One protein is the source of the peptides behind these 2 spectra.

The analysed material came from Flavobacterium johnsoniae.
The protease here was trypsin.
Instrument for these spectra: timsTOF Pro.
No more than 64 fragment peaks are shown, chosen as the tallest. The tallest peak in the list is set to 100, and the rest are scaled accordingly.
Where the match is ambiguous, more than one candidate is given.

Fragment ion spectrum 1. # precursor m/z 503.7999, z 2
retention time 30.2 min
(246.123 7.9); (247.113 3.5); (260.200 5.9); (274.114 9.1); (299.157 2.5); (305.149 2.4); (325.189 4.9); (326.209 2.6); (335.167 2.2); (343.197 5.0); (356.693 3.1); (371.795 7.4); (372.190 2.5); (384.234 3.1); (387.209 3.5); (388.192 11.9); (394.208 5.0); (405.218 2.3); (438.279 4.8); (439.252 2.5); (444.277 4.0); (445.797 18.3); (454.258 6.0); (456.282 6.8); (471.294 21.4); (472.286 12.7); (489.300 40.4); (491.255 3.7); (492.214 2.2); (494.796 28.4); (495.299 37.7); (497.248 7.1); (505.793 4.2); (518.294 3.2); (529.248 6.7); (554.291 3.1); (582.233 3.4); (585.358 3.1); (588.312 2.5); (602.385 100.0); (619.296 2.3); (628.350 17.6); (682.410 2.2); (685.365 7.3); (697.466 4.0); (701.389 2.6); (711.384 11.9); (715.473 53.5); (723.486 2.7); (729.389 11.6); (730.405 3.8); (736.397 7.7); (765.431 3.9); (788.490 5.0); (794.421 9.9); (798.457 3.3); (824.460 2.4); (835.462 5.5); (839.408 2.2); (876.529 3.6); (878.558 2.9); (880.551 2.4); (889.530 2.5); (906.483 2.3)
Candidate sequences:
* QYIIQTIK (0.99)
Marked peaks: 260.200 y2, 489.300 y4, 602.385 y5, 715.473 y6, 405.218 b3, 518.294 b4, 471.294 y4-H2O, 472.286 y4-NH3, 585.358 y5-NH3, 697.466 y6-H2O, 274.114 b2-H2O, 387.209 b3-H2O, 388.192 b3-NH3, 628.350 b5-H2O, 729.389 b6-H2O, 494.796 p-H2O^2, 325.189 int(IQT-H2O), 343.197 int(IQT), 456.282 int(IIQT)

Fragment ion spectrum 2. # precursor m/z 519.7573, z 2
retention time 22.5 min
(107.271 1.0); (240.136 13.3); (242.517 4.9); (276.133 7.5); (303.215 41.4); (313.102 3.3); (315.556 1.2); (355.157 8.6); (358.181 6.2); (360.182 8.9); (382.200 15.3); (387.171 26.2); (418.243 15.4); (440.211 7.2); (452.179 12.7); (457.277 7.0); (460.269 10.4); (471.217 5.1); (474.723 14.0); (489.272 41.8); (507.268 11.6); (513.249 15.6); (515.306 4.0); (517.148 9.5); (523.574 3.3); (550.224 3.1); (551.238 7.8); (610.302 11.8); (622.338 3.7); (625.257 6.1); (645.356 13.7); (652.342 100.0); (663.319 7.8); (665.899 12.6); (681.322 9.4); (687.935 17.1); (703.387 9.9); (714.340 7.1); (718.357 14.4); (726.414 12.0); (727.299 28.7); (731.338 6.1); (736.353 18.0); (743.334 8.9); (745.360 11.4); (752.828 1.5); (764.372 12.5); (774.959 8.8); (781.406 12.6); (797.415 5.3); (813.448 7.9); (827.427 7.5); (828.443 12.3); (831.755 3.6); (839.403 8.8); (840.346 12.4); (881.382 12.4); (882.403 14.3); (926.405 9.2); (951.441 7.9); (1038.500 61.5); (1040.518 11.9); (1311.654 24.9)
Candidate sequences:
* [Gln->pyro-Glu]-QFQYADKR (0.95)
Marked peaks: 303.215 y2, 418.243 y3, 489.272 y4, 652.342 y5, 387.171 b3, 550.224 b4, 1038.500 p

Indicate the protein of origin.
Histidine--tRNA ligase (hisS, A5F9R5).

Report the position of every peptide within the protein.
QYIIQTIK (23-30), QFQYADKR (426-433).

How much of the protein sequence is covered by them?
3% of the sequence (16 out of 475 residues).